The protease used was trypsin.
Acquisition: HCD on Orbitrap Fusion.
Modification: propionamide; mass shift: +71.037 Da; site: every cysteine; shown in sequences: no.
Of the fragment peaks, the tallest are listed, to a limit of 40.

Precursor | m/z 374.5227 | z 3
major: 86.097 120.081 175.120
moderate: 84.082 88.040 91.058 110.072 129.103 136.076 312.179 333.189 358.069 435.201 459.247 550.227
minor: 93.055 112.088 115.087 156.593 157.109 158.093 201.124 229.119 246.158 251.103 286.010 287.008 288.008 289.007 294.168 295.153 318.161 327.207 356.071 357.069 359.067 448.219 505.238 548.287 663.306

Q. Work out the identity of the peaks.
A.
immonium L/I	86.097
a1+	88.040
immonium H	110.072
immonium R-NH3	112.088
immonium F	120.081
immonium Y	136.076
y2++	156.593
y1-H2O+	157.109
y1-NH3+	158.093
y1+	175.120
int(DL-CO)	201.124
int(DL)	229.119
a2+	251.103
y2-H2O+	294.168
y2-NH3+	295.153
y2+	312.179
b3+	435.201
y3+	459.247
int(YRDL)	548.287
b4+	550.227
b5+	663.306

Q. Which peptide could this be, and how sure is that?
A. DYRDLFHR
ID confidence: secure, 99%
Close rivals: n/a

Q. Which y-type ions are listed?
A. y1, y2 and y3.

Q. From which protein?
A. Protein disulfide-isomerase TMX3 (TMX3, Q96JJ7), residues 276 to 283.

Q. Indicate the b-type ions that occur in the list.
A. b3, b4 and b5.